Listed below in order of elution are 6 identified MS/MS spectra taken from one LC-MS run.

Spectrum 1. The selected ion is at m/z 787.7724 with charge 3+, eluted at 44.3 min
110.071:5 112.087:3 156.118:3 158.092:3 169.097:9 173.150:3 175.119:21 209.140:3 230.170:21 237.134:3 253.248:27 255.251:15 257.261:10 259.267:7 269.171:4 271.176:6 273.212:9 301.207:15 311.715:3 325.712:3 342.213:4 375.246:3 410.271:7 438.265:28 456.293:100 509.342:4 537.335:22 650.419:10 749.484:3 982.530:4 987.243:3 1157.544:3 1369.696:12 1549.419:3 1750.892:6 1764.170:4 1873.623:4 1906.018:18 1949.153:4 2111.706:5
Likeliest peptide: [TMT6plex]-AHVIVMGATNRPNSIDPALR (high)
Matched intensity: 74%; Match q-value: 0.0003
Fragment ions:
175.119 y1 +R
456.293 y4 +PAL
982.530 y9
301.207 b1 +[TMT6plex]-A
438.265 b2 +H
537.335 b3 +V
269.171 b3^2
650.419 b4 +I
325.712 b4^2
749.484 b5 +V
375.246 b5^2
1906.018 b16
158.092 y1-NH3
271.176 y2-NH3
342.213 y3-NH3
273.212 a1
410.271 a2
509.342 a3
169.097 int(PA)
209.140 int(HV-CO)
237.134 int(HV)
110.071 immonium H
112.087 immonium R-NH3
230.170 tag ion

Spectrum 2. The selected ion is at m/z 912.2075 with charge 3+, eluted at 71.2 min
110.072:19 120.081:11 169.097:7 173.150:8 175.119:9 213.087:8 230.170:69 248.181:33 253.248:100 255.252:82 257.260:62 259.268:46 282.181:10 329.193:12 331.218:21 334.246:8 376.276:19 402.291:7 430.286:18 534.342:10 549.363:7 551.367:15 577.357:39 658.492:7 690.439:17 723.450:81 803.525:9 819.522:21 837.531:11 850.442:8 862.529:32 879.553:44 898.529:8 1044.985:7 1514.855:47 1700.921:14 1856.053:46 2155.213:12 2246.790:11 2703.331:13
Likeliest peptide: [TMT6plex]-TVFIIGATNRPDIIDPALLRPGR (high)
Matched intensity: 41%; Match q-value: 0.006
Fragment ions:
175.119 y1 +R
329.193 y3 +PG
879.553 y8
331.218 b1 +[TMT6plex]-T
430.286 b2 +V
577.357 b3 +F
690.439 b4 +I
803.525 b5 +I
1514.855 b12
1856.053 b15 +IID
862.529 y8-NH3
402.291 a2
549.363 a3
282.181 int(PAL)
551.367 int(PALLR)
120.081 immonium F
230.170 tag ion

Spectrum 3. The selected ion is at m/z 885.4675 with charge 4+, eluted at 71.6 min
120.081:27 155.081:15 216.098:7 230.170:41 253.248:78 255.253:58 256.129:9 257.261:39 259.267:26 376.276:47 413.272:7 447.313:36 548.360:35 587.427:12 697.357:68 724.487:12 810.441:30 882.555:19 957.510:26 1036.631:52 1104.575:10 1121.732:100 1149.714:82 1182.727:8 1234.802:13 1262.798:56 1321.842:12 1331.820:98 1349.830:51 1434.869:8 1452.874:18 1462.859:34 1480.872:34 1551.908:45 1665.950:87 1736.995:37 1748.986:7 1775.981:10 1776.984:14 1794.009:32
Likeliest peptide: [+229.1629]-K[+229.1629]HTGPGILSMANAGPGTNGSQFFIC[+45.9877]TAK[+229.1629] (high)
Fragment ions:
376.276 y1 +K[+229.1629]
447.313 y2 +A
548.360 y3 +T
697.357 y4 +C[+45.9877]
810.441 y5 +I
957.510 y6 +F
1104.575 y7 +F
587.427 b1 +[+229.1629]-K[+229.1629]
724.487 b2 +H
413.272 b3^2 +T
882.555 b4 +G
1036.631 b6 +PG
1149.714 b7 +I
1262.798 b8 +L
1349.830 b9 +S
1480.872 b10 +M
1551.908 b11 +A
1665.950 b12 +N
1736.995 b13 +A
1794.009 b14 +G
1331.820 b9-H2O
1462.859 b10-H2O
1776.984 b14-NH3
1234.802 a8
1321.842 a9
1452.874 a10
155.081 int(GP)
216.098 int(TN)
256.129 int(TGP)
120.081 immonium F
230.170 tag ion

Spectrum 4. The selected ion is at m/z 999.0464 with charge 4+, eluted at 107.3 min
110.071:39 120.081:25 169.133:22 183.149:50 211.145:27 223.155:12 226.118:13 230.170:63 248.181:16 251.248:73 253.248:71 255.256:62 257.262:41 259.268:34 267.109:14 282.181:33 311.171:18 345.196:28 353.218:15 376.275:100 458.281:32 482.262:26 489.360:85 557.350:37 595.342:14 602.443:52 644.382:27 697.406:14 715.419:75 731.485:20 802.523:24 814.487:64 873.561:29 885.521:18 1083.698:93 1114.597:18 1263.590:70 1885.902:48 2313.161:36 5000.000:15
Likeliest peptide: [+229.1629]-DLVSAVADNC[+45.9877]PGAFIHIISNPVNSTVPIAAEILK[+229.1629] (high)
Fragment ions:
376.275 y1 +K[+229.1629]
489.360 y2 +L
602.443 y3 +I
731.485 y4 +E
802.523 y5 +A
873.561 y6 +A
1083.698 y8 +PI
345.196 b1 +[+229.1629]-D
458.281 b2 +L
557.350 b3 +V
644.382 b4 +S
715.419 b5 +A
814.487 b6 +V
885.521 b7 +A
1114.597 b9 +DN
1263.590 b10 +C[+45.9877]
1885.902 b16
2313.161 b20
697.406 b5-H2O
183.149 int(PI-CO)
211.145 int(PI)
226.118 int(PGA)
282.181 int(PIA)
311.171 int(NPV)
353.218 int(PIAA)
482.262 int(PIAAE)
595.342 int(PIAAEI)
110.071 immonium H
120.081 immonium F
230.170 tag ion

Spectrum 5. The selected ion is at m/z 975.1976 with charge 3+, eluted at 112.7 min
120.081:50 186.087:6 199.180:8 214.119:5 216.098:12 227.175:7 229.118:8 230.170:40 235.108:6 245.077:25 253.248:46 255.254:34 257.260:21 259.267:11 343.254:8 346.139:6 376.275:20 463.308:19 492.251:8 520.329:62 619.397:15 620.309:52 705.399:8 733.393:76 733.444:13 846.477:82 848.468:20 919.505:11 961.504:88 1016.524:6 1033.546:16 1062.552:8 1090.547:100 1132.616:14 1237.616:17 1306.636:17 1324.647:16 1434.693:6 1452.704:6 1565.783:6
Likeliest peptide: [+229.1629]-LC[+45.9877]QLLDEFSQILIVNADNVGSK[+229.1629] (high)
Fragment ions:
376.275 y1 +K[+229.1629]
463.308 y2 +S
520.329 y3 +G
619.397 y4 +V
733.444 y5 +N
848.468 y6 +D
919.505 y7 +A
1033.546 y8 +N
1132.616 y9 +V
343.254 b1 +[+229.1629]-L
492.251 b2 +C[+45.9877]
620.309 b3 +Q
733.393 b4 +L
846.477 b5 +L
961.504 b6 +D
1090.547 b7 +E
1237.616 b8 +F
1324.647 b9 +S
1452.704 b10 +Q
1565.783 b11 +I
1016.524 y8-NH3
1306.636 b9-H2O
1434.693 b10-H2O
705.399 a4
1062.552 a7
186.087 int(NA)
199.180 int(LL-CO)
214.119 int(VN)
216.098 int(SQ)
227.175 int(LL)
229.118 int(LD)
235.108 int(FS)
245.077 int(DE)
120.081 immonium F
230.170 tag ion

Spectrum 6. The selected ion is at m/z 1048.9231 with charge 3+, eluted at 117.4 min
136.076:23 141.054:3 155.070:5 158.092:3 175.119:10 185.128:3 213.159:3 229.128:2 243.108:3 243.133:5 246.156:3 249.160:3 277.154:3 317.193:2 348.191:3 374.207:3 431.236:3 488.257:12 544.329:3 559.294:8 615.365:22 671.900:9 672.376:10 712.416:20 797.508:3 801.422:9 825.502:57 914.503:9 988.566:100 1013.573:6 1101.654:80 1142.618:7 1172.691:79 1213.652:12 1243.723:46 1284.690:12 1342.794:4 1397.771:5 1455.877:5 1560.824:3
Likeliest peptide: [TMT6plex]-VGTGAPIYLAAVLEYLAAEVLELAGNAAR (very high)
Matched intensity: 97%; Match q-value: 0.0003
Fragment ions:
175.119 y1 +R
246.156 y2 +A
317.193 y3 +A
431.236 y4 +N
488.257 y5 +G
559.294 y6 +A
672.376 y7 +L
801.422 y8 +E
914.503 y9 +L
1013.573 y10 +V
1142.618 y11 +E
1213.652 y12 +A
1284.690 y13 +A
1397.771 y14 +L
1560.824 y15 +Y
544.329 b4
615.365 b5 +A
712.416 b6 +P
825.502 b7 +I
988.566 b8 +Y
1101.654 b9 +L
1172.691 b10 +A
1243.723 b11 +A
1342.794 b12 +V
1455.877 b13 +L
158.092 y1-NH3
229.128 y2-NH3
797.508 a7
185.128 int(LA)
213.159 int(VL)
243.108 int(AGN)
243.133 int(LE)
249.160 int(IY-CO)
277.154 int(IY)
348.191 int(YLA)
374.207 int(PIY)
136.076 immonium Y

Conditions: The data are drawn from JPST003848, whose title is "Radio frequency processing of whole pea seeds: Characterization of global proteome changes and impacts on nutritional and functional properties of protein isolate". This one is from Lathyrus oleraceus subsp. oleraceus. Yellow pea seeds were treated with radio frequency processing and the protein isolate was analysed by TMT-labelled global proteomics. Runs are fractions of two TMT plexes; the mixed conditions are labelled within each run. Sample details: material: seed protein isolate. Protease: trypsin. Acquisition instrument: Q Exactive.